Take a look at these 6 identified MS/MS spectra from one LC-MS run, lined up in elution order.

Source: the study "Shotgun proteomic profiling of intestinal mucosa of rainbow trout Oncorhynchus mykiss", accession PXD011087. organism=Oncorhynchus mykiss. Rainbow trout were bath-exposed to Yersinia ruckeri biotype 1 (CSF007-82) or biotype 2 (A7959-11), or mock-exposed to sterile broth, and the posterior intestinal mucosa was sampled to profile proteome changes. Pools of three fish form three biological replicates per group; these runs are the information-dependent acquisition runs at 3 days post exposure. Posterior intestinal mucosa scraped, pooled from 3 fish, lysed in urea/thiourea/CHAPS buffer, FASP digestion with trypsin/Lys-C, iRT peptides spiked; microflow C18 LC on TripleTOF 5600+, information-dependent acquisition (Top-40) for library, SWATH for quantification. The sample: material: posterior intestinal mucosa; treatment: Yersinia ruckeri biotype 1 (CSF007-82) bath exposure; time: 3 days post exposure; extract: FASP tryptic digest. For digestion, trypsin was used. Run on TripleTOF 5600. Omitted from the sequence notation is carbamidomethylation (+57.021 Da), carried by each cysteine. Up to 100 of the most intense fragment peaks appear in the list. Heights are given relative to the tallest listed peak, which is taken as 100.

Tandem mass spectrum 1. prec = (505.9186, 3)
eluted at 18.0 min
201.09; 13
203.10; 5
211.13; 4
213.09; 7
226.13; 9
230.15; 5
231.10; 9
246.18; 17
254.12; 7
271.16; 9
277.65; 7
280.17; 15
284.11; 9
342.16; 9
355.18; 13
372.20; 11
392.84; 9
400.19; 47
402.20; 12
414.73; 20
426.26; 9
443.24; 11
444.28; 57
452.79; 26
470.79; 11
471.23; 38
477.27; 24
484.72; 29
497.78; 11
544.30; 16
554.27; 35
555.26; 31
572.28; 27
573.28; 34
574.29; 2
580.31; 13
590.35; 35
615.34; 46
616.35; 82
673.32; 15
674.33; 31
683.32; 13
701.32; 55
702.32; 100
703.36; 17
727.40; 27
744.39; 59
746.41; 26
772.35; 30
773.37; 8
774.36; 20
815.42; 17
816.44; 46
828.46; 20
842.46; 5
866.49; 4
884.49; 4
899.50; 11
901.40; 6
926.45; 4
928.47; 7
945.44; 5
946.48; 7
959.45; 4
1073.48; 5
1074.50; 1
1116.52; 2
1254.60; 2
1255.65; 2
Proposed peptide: RNEATEAEGNPTVK
Estimated confidence: secure, 99%
PTMs: none
Formula: C61H102N20O25
Bond coverage: 9 of 13
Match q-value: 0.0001
Explained peaks: y2 = 246.18; b2-17 = 254.12; b2 = 271.16; b6-18(2+) = 342.16; a3 = 372.20; b3 = 400.19; y4 = 444.28; b4 = 471.23; b5-18 = 554.27; b5 = 572.28; y6 = 615.34; a6 = 673.32; b6-18 = 683.32; b6 = 701.32; y7 = 744.39; b7 = 772.35; y8 = 815.42; b8 = 901.40; y9-18 = 926.45

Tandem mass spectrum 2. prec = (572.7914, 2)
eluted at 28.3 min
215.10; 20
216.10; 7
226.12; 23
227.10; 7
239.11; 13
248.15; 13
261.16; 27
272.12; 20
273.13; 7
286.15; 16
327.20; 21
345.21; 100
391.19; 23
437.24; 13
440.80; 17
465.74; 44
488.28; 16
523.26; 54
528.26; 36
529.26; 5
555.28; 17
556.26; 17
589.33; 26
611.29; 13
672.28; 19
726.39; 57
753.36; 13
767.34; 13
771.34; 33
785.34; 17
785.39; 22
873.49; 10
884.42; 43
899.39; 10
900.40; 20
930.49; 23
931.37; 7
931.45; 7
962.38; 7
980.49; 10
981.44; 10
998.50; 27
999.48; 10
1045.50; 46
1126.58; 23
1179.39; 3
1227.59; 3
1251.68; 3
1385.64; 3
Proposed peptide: VDGFHTNINK
Estimated confidence: secure, 99%
PTMs: none
Formula: C50H77N15O16
Bond coverage: 8 of 9
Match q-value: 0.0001
Explained peaks: b2 = 215.10; TN internal = 216.10; HT internal = 239.11; y2 = 261.16; b3 = 272.12; y7(2+) = 437.24; y8(2+) = 465.74; y4 = 488.28; y9(2+) = 523.26; a5 = 528.26; b5 = 556.26; y5 = 589.33; y6 = 726.39; b7 = 771.34; b8 = 884.42; y8 = 930.49; b9-17 = 981.44; y9 = 1045.50

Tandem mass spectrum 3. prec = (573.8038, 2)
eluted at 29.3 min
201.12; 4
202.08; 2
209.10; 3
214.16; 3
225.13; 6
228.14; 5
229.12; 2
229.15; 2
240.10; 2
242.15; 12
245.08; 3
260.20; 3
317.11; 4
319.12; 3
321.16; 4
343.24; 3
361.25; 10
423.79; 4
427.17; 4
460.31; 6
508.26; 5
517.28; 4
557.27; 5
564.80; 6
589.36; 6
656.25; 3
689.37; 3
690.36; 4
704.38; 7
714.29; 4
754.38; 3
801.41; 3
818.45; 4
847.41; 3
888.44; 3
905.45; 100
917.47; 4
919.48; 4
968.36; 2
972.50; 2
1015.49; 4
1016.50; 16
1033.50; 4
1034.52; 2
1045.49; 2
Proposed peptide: LQSNDEVTIK
Estimated confidence: secure, 99%
PTMs: none
Formula: C48H83N13O19
Bond coverage: 6 of 9
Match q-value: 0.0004
Explained peaks: SN internal = 202.08; a2 = 214.16; b2-17 = 225.13; EV internal = 229.12; b2 = 242.15; y3 = 361.25; y4 = 460.31; y9-18(2+) = 508.26; precursor-18(2+) = 564.80; y5 = 589.36; y6 = 704.38; y7-17 = 801.41; y8-17 = 888.44; y8 = 905.45; y9-18 = 1015.49; y9-17 = 1016.50; y9 = 1033.50

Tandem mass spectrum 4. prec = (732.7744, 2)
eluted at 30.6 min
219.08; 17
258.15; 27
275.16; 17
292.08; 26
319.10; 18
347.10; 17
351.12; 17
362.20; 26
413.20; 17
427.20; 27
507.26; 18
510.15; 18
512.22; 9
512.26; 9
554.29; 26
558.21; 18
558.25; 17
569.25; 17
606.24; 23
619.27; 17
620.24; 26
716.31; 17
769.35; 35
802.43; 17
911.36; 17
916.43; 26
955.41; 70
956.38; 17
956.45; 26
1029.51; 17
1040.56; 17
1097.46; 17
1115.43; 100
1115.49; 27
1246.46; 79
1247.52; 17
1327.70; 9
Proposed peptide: SMMCGEDEYSQK
Estimated confidence: probable, 90%
PTMs: only the fixed ones
Formula: C57H89N15O24S3
Bond coverage: 4 of 11
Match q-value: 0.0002
Explained peaks: b2 = 219.08; y2-17 = 258.15; y3 = 362.20; y4-18 = 507.26; b4 = 510.15; y8 = 955.41; y9 = 1115.43; y10 = 1246.46

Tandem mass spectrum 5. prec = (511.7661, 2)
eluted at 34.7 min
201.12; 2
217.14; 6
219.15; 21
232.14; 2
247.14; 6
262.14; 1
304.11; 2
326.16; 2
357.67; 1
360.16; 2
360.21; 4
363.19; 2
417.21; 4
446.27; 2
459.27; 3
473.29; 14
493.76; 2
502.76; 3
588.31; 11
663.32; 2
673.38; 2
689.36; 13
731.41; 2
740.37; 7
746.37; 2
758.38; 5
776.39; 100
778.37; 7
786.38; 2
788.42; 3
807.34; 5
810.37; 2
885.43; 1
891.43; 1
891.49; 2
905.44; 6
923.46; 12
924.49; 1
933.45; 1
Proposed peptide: VFSTDIQGR
Estimated confidence: secure, 99%
PTMs: none
Formula: C44H71N13O15
Bond coverage: 7 of 8
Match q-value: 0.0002
Explained peaks: a2 = 219.15; y2 = 232.14; b2 = 247.14; STD internal = 304.11; b4-18 = 417.21; y4 = 473.29; precursor-18(2+) = 502.76; y5 = 588.31; b6 = 663.32; y6 = 689.36; y7-18 = 758.38; y7 = 776.39; y8-18 = 905.44; y8 = 923.46

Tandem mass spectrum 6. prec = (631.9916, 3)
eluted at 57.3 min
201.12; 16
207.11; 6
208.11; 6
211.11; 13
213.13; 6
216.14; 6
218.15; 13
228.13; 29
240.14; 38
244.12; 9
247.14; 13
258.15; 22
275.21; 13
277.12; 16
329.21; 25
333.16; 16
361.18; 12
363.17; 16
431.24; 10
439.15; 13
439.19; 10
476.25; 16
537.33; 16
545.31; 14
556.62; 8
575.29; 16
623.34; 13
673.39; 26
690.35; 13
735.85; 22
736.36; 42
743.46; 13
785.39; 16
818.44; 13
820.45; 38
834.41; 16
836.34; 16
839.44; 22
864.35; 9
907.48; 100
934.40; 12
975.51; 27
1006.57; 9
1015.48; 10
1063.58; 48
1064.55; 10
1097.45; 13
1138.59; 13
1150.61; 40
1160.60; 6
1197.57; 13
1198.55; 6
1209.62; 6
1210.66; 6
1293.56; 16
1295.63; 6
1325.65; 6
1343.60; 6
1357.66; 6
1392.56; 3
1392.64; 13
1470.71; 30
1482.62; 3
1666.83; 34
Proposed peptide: INPVGGFAYHWDYVKK
Estimated confidence: secure, 99%
PTMs: none
Formula: C92H128N22O22
Bond coverage: 8 of 15
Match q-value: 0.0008
Explained peaks: b2-17 = 211.11; b2 = 228.13; y2 = 275.21; VGGF internal = 361.18; y4 = 537.33; y13(2+) = 785.39; y6-18 = 820.45; y7 = 975.51; y8 = 1138.59; y9 = 1209.62; y12 = 1470.71; y14 = 1666.83